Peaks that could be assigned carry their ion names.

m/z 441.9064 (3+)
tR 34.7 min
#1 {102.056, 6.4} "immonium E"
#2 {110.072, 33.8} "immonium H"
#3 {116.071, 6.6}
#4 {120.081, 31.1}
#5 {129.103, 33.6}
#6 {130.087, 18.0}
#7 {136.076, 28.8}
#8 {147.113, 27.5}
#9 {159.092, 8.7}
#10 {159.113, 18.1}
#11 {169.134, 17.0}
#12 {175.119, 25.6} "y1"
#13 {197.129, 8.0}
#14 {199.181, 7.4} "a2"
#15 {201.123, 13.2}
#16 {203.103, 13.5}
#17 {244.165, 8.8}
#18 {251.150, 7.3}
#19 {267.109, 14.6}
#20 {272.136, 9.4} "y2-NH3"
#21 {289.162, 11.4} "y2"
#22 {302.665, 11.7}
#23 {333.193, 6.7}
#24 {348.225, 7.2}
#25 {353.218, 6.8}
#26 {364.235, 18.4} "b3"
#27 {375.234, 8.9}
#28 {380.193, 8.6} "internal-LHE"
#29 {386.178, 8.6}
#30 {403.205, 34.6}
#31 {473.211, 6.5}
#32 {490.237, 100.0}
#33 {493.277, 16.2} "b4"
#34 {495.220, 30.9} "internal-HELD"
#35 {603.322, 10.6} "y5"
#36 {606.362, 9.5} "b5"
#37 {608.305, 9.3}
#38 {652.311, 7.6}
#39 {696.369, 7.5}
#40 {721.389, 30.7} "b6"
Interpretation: LLHELDGKENR
Estimated confidence: 0.99
Modifications: none
Calculated mass: 1322.6943 Da
Precursor error: +2.3 ppm
Cleavages seen: 6 of 10
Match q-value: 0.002
Neutral mass: 1322.697 Da
Order taken from the database: L1-H3, G7-E9

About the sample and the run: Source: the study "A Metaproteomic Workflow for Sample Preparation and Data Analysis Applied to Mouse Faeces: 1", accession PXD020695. Experimental condition: organism: mouse gut metagenome; material: faeces. Proteolysis was carried out with trypsin. The spectra come from Q Exactive HF, and fragmentation was by HCD.